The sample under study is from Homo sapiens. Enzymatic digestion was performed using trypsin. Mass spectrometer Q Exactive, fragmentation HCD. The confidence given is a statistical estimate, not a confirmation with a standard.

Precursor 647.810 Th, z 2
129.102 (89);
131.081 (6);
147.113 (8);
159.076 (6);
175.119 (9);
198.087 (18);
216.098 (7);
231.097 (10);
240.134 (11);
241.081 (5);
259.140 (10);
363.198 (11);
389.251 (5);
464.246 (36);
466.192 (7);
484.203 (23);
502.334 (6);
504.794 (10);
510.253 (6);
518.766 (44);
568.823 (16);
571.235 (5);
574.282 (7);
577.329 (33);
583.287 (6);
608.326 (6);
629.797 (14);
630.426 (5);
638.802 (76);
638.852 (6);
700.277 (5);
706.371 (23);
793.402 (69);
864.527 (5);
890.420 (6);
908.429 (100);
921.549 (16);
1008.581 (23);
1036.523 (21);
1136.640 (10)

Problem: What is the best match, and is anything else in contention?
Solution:
#1 EEKDSEITSTR	very strong, 99%

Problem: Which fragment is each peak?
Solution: 908.429 = y8+ | 638.802 = parent-H2O++ | 793.402 = y7+ | 518.766 = y9++ | 464.246 = y4+ | 577.329 = y5+ | 484.203 = b4-H2O+ | 706.371 = y6+ | 1036.523 = y9+ | 363.198 = y3+ | 259.140 = y2-NH3+ | 231.097 = a2+ | 175.119 = y1+ | 574.282 = y10-H2O++ | 890.420 = y8-H2O+ | 510.253 = y9-NH3++ | 583.287 = y10++ | 571.235 = b5-H2O+ | 241.081 = b2-H2O+ | 700.277 = b6-H2O+

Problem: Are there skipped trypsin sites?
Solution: Number missed: 1, directly after K3.

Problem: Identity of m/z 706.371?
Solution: Assignment for m/z 706.371: y6+, i.e. the last 6 residues (EITSTR), charge 1+.